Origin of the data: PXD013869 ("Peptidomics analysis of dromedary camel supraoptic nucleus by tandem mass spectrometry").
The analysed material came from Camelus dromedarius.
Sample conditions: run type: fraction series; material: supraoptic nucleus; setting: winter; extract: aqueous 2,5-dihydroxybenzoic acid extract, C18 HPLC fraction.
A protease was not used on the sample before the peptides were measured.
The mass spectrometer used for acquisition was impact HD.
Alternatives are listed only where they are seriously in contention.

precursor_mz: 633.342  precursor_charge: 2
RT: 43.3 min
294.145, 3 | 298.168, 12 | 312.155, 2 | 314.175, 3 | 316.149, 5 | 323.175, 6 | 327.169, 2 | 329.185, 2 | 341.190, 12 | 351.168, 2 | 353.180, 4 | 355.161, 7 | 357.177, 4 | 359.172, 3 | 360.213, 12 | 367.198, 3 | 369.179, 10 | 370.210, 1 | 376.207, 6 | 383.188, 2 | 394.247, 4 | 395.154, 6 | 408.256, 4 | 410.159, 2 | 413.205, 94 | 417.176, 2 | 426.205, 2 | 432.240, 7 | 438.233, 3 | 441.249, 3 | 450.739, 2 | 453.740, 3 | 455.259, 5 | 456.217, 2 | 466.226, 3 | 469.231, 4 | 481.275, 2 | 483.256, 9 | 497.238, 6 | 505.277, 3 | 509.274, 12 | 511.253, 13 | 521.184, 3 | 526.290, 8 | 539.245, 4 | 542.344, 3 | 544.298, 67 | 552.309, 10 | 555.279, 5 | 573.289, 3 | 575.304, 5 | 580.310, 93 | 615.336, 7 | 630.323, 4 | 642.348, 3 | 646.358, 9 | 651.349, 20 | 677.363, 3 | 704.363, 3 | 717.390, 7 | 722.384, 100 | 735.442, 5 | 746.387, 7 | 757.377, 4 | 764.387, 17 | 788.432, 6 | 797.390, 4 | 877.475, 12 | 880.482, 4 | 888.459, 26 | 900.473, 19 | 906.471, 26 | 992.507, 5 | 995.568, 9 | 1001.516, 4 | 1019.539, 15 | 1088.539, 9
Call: AAPKPDAAPSIDL
How sure: 90%
Close rivals: nothing close
Modifications: none; Calculated monoisotopic mass: 1264.6663 Da; Bond coverage: 4 of 12; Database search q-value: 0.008; Protein match: Clathrin coat assembly protein AP180 (Cadr_000009975, A0A5N4DX53); Protein positions: 363-375; Organism: Camelus dromedarius
Marked peaks: 360.213 y3, 544.298 y5, 615.336 y6, 580.310 b6, 651.349 b7, 722.384 b8, 906.471 b10, 453.740 b10 2+, 526.290 y5-H2O, 353.180 b8-NH3 2+, 888.459 b10-H2O, 316.149 int(SID), 327.169 int(AAPS), 355.161 int(PDAA), 394.247 int(APKP), 413.205 int(PSID), 438.233 int(PKPD), 509.274 int(PKPDA), 539.245 int(PDAAPS)